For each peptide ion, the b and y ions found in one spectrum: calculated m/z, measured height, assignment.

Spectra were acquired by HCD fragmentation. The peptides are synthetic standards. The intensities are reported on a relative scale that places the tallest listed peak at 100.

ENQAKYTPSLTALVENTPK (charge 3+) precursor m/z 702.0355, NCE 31
#1 147.11|9 y1
#2 244.09|3 b2
#3 244.17|36 y2
#4 344.19|3 y6^2
#5 345.21|10 y3
#6 400.73|5 y7^2
#7 459.26|19 y4
#8 566.79|2 b10^2
#9 571.28|11 b5
#10 588.30|57 y5
#11 617.31|6 b11^2
#12 635.36|13 y12^2
#13 687.37|100 y6
#14 709.37|4 b13^2
#15 734.35|8 b6
#16 800.45|90 y7
#17 835.39|13 b7
#18 871.49|66 y8
#19 972.54|55 y9
#20 1019.48|8 b9
#21 1085.62|7 y10
#22 1132.56|6 b10
#23 1172.65|7 y11
#24 1269.70|11 y12
#25 1304.65|4 b12

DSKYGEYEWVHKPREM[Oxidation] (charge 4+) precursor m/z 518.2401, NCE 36
#1 166.05|9 y1
#2 203.07|11 b2
#3 226.12|9 y5^3
#4 274.63|2 y4^2
#5 331.16|7 b3
#6 338.68|7 y5^2
#7 340.65|4 b6^2
#8 366.86|4 y8^3
#9 407.21|84 y6^2
#10 456.74|36 y7^2
#11 464.22|9 y10^3
#12 494.22|9 b4
#13 507.24|4 y11^3
#14 548.25|100 y4
#15 549.78|71 y8^2
#16 551.25|13 b5
#17 614.30|51 y9^2
#18 623.30|11 y14^3
#19 652.31|9 y15^3
#20 676.34|38 y5
#21 680.29|27 b6
#22 695.83|36 y10^2
#23 760.35|4 y11^2
#24 788.86|13 y12^2
#25 813.40|27 y6
#26 843.35|4 b7
#27 870.40|11 y13^2
#28 912.47|7 y7

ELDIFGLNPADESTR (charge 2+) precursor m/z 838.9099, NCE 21
#1 175.12|2 y1
#2 243.13|5 b2
#3 276.17|3 y2
#4 358.16|36 b3
#5 363.20|8 y3
#6 471.24|34 b4
#7 492.24|7 y4
#8 603.79|13 y11^2
#9 607.27|6 y5
#10 618.31|29 b5
#11 660.33|11 y12^2
#12 675.33|16 b6
#13 678.31|3 y6
#14 717.85|8 y13^2
#15 774.39|1 y14^2
#16 775.36|100 y7
#17 788.42|31 b7
#18 889.40|81 y8
#19 902.46|26 b8
#20 1002.49|17 y9
#21 1059.51|85 y10
#22 1070.55|2 b10
#23 1185.58|2 b11
#24 1206.57|69 y11
#25 1314.62|2 b12
#26 1319.66|5 y12
#27 1434.69|5 y13

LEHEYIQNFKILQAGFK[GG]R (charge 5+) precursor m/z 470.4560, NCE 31
#1 175.12|31 y1
#2 243.13|13 b2
#3 282.67|34 y3^2
#4 311.18|12 y4^2
#5 346.70|13 y5^2
#6 380.19|23 b3
#7 417.26|44 y2
#8 457.22|9 b7^2
#9 509.24|37 b4
#10 564.33|99 y3
#11 621.35|100 y4
#12 651.83|23 b10^2
#13 661.39|10 y10^2
#14 672.30|83 b5
#15 692.38|82 y5
#16 708.37|89 b11^2
#17 718.41|10 y11^2
#18 764.91|17 b12^2
#19 782.44|9 y12^2
#20 785.38|42 b6
#21 820.44|18 y6
#22 913.44|12 b7
#23 933.53|9 y7
#24 1174.55|11 b9

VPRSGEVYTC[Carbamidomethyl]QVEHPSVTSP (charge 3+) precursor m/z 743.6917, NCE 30
#1 116.07|100 y1
#2 203.10|55 y2
#3 304.15|2 y3
#4 363.20|3 b7^2
#5 444.73|3 b8^2
#6 495.26|4 b9^2
#7 587.30|2 y6
#8 626.33|9 b6
#9 639.30|2 b11^2
#10 688.84|4 b12^2
#11 725.39|18 b7
#12 753.36|4 b13^2
#13 821.89|24 b14^2
#14 853.41|3 y8
#15 870.41|5 b15^2
#16 888.46|14 b8
#17 913.93|14 b16^2
#18 952.47|4 y9
#19 963.46|19 b17^2
#20 989.51|6 b9
#21 1013.99|21 b18^2
#22 1057.50|19 b19^2
#23 1240.56|3 y11
#24 1277.59|4 b11
#25 1505.71|6 b13
#26 1642.76|5 b14

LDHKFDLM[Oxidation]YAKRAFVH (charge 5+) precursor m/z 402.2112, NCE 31
#1 156.08|100 y1
#2 229.12|7 b2
#3 255.15|7 y2
#4 315.18|2 y5^2
#5 321.17|3 b5^2
#6 331.19|4 y8^3
#7 366.18|2 b3
#8 378.69|8 b6^2
#9 379.23|11 y6^2
#10 380.20|3 y9^3
#11 402.21|3 y3
#12 414.75|23 y7^2
#13 417.89|6 y10^3
#14 435.23|6 b7^2
#15 456.24|2 y11^3
#16 496.28|34 y8^2
#17 505.26|2 y12^3
#18 547.96|3 y13^3
#19 569.79|8 y9^2
#20 626.34|2 y10^2
#21 629.35|1 y5
#22 641.34|1 b5
#23 683.85|2 y11^2
#24 756.37|2 b6
#25 828.48|2 y7

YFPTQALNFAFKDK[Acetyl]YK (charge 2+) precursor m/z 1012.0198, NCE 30
#1 147.11|3 y1
#2 310.18|4 y2
#3 311.14|8 b2
#4 480.28|6 y3
#5 595.31|7 y4
#6 658.36|2 y10^2
#7 708.34|3 b6
#8 723.40|5 y5
#9 757.90|7 y12^2
#10 808.43|5 y13^2
#11 821.42|2 b7
#12 856.95|100 y14^2
#13 870.47|7 y6
#14 930.49|11 y15^2
#15 941.51|9 y7
#16 1088.58|9 y8
#17 1202.62|17 y9
#18 1315.70|13 y10
#19 1386.74|12 y11
#20 1514.80|2 y12
#21 1615.85|3 y13
#22 1712.90|6 y14
#23 1713.86|3 b14